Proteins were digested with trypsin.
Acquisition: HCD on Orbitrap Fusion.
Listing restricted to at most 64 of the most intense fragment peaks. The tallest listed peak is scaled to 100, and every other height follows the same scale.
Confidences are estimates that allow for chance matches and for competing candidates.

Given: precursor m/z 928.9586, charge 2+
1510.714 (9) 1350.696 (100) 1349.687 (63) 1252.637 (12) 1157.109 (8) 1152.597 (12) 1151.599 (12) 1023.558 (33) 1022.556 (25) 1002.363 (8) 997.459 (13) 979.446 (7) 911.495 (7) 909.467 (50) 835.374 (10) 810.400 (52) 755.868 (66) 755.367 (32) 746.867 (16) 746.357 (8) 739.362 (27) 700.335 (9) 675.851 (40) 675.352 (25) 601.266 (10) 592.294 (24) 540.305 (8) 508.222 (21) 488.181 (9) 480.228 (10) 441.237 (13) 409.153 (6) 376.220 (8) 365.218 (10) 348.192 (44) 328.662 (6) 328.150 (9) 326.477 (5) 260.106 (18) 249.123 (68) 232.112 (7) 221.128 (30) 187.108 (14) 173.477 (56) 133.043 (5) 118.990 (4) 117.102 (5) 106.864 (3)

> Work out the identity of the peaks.
y4 (376.220); y6 +SE (592.294); y7 +F (739.362); y8 +A (810.400); y9 +V (909.467); y10 +I (1022.556); y11 +E (1151.599); y12 +T (1252.637); y13 +P (1349.687); y13^2+ (675.352); y14^2+ +C(+57.02) (755.367); b2 +TF (249.123); b3 +V (348.192); b4 +C(+57.02) (508.222); y14-H2O^2+ (746.357); a2 (221.128); a4 (480.228); int(VC(+57.02)-CO) (232.112); int(VC(+57.02)) (260.106); int(PTE) (328.150); int(PTEI) (441.237); int(C(+57.02)PTE) (488.181); int(PTEIV) (540.305); immonium C(cam) (133.043); y13^2+ 13C (675.851); y11 13C (1152.597); y13 13C (1350.696)

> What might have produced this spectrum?
TFVC(+57.02)PTEIVAFSEAASK (0.99)

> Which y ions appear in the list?
y4, y6, y7, y8, y9, y10, y11, y12, y13 and y14.